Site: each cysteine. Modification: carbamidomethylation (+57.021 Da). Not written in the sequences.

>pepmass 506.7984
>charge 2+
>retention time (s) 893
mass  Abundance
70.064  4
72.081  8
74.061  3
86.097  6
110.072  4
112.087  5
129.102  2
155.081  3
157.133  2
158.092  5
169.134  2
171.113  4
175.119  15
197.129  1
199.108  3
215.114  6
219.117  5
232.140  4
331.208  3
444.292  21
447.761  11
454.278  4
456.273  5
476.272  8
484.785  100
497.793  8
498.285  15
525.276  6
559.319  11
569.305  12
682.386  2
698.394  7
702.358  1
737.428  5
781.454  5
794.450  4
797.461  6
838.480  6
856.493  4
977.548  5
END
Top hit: TPVRDIVGR
Confidence in the match: 0.99
PTMs: none; Monoisotopic mass: 1011.5825 Da; Precursor mass error: -0.3 ppm; Explained intensity: 55%; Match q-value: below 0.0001; Organism: Sordaria macrospora; Measured neutral mass: 1011.582 Da
Identified fragments: {"y4": 444.292, "y1": 175.119, "prec-NH3++": 498.285, "b5": 569.305, "y5": 559.319, "y8-NH3++": 447.761, "prec-H2O++": 497.793, "V immonium": 72.081, "y6-NH3": 698.394, "y2-NH3": 215.114, "b8": 838.480, "y7-NH3": 797.461, "L/I immonium": 86.097, "b7": 781.454, "y8++": 456.273, "y1-NH3": 158.092, "R-NH3 immonium": 112.087, "a2": 171.113, "P immonium": 70.064, "y2": 232.140, "b4": 454.278, "b2": 199.108, "y3": 331.208, "a1": 74.061, "internal PV-CO": 169.134, "b6": 682.386, "internal PV": 197.129}

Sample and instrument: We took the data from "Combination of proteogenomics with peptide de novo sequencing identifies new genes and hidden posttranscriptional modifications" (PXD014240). The sample analysed here came from Sordaria macrospora. The peptides result from digestion with trypsin.